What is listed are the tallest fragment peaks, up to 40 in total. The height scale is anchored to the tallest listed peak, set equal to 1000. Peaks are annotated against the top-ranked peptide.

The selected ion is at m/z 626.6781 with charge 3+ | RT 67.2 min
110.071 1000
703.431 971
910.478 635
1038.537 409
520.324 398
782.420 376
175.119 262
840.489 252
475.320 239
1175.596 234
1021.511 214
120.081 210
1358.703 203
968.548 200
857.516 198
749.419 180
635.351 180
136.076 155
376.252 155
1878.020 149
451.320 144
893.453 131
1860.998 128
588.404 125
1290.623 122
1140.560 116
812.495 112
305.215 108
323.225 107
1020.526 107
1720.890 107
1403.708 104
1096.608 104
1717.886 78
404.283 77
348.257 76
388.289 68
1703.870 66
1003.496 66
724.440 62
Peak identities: 175.119 y1, 520.324 y4, 635.351 y5, 782.420 y6, 910.478 y7, 1038.537 y8, 1175.596 y9, 1290.623 y10, 1403.708 y11, 376.252 b1, 475.320 b2, 588.404 b3, 703.431 b4, 840.489 b5, 968.548 b6, 1096.608 b7, 1358.703 b9, 893.453 y7-NH3, 1020.526 y8-H2O, 1021.511 y8-NH3, 348.257 a1, 812.495 a5, 1878.020 precursor, 110.071 H immonium, 120.081 F immonium, 305.215 tag ion
Shortlist:
* [TMTpro]-AVLDHQQFDFVVR	99%
Molecular formula: C80[13C]7H133N21[15N]2O23; Calculated monoisotopic mass: 1877.0120 Da; Precursor error: +0.2 ppm; Bond coverage: 10 of 12; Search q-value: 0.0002; From protein: SET binding factor 1 (Sbf1, M0RAP5); Location: 614-626; Protein's organism: Rattus norvegicus; Order not shown by the fragments: F10-V12

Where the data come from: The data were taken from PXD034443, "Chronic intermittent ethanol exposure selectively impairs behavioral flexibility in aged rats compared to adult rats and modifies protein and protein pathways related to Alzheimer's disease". The biological source of the sample is Rattus norvegicus. Recorded for this sample: material: hippocampus; time: aged (70 weeks old at start); tmt mix: ethanol gavage and water gavage rats; fraction: 4. The protein sample was treated with trypsin for digestion. Spectrometer: Q Exactive HF.